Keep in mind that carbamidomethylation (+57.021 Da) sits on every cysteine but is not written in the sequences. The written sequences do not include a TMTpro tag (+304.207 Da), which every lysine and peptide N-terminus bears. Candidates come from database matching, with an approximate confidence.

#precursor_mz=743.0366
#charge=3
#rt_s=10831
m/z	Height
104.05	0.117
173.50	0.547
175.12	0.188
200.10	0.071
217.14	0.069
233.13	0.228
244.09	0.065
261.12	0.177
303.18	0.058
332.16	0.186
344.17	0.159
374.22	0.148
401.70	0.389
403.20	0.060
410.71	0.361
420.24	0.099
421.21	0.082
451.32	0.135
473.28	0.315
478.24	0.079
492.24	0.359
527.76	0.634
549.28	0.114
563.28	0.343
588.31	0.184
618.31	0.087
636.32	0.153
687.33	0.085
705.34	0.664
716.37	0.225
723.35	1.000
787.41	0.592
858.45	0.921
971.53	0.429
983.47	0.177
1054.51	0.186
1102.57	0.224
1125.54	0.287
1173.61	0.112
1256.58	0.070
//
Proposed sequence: DESSPYAAMLAAQDVAQR, probability 0.99
PTMs: only the fixed ones | Precursor error: -1.4 ppm | Bonds covered: 16 of 17 | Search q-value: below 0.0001 | Measured neutral mass: 2226.088 Da | Residues whose order the peaks leave open: P5-Y6
Assignments: 175.12 y1 +R | 303.18 y2 +Q | 374.22 y3 +A | 473.28 y4 +V | 588.31 y5 +D | 716.37 y6 +Q | 787.41 y7 +A | 858.45 y8 +A | 971.53 y9 +L | 1102.57 y10 +M | 1173.61 y11 +A | 420.24 b1 +D | 549.28 b2 +E | 636.32 b3 +S | 723.35 b4 +S | 983.47 b6 +PY | 1054.51 b7 +A | 1125.54 b8 +A | 1256.58 b9 +M | 421.21 y8-NH3++ | 618.31 b3-H2O | 705.34 b4-H2O | 200.10 int(AQ) | 233.13 int(PY-CO) | 244.09 int(QD) | 261.12 int(PY) | 332.16 int(PYA) | 403.20 int(PYAA) | 104.05 Imm-M

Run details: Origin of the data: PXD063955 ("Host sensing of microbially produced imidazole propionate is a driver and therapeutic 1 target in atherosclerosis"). The sample was sourced from Mus musculus. Proteins were proteolysed with trypsin. Tandem mass spectra were obtained on Orbitrap Fusion by means of HCD fragmentation.